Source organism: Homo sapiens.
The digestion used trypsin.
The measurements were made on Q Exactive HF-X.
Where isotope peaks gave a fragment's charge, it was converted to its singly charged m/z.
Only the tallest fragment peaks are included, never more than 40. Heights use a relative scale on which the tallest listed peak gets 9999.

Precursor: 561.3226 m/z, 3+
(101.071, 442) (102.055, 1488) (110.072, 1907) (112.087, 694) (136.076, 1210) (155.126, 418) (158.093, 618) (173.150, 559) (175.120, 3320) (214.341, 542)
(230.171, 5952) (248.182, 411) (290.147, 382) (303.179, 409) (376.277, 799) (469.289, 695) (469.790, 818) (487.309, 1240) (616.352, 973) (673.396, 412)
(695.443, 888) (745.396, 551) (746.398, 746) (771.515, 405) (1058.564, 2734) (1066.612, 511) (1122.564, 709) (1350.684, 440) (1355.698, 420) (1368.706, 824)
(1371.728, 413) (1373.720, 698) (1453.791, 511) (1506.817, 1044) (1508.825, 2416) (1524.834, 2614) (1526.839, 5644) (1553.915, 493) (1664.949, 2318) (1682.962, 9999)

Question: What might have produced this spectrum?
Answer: EK(+229.16)EEIEK(+229.16)YR [99%]

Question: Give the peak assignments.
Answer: 102.055 is a1+, 112.087 is imm R-NH3, 136.076 is imm Y, 158.093 is y1-NH3+, 175.120 is y1+, 230.171 is whole tag, 469.289 is y5++, 469.790 is y5++ isotope, 487.309 is b2+, 616.352 is b3+, 695.443 is y3+, 745.396 is b4+, 1066.612 is y6+

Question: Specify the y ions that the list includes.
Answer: y1, y3, y5 and y6.

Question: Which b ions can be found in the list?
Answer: b2, b3 and b4.

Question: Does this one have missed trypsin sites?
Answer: Cleavage was missed after K2 and K7, for a total of 2.

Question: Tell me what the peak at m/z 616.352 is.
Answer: The peak at m/z 616.352 is assigned to b3+, which represents the first 3 residues (EKE), charge 1+.